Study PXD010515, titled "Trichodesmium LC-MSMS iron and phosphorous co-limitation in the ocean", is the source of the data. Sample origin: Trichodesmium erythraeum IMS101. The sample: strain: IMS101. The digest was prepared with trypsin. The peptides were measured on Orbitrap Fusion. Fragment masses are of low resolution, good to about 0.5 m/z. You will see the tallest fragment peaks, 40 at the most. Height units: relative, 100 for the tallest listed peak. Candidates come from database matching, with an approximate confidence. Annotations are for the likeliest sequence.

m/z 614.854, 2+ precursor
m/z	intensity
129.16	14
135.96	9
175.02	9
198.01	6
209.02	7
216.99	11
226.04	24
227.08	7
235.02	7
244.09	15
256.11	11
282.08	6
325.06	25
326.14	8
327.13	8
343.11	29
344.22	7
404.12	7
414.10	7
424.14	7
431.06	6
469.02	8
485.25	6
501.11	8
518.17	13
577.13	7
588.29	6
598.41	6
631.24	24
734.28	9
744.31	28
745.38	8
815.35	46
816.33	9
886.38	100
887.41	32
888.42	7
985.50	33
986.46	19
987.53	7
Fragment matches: 175.02 -> y1 +R, 404.12 -> y4 +AAS, 518.17 -> y5 +N, 631.24 -> y6 +I, 744.31 -> y7 +L, 815.35 -> y8 +A, 886.38 -> y9 +A, 985.50 -> y10 +V, 343.11 -> b3 +DKV, 414.10 -> b4 +A, 485.25 -> b5 +A, 598.41 -> b6 +L, 501.11 -> y5-NH3, 226.04 -> b2-H2O, 325.06 -> b3-H2O, 244.09 -> b2 or y2-H2O, 745.38 -> y7 iso1, 816.33 -> y8 iso1, 887.41 -> y9 iso1, 986.46 -> y10 iso1
Potential peptides:
#1 DKVAALINAASR [firm, 99%]
Formula: C52H93N17O17; Share of listed intensity explained: 74%; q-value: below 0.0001; Source protein: cysteine desulfurase (Tery_4358, Q10WM4)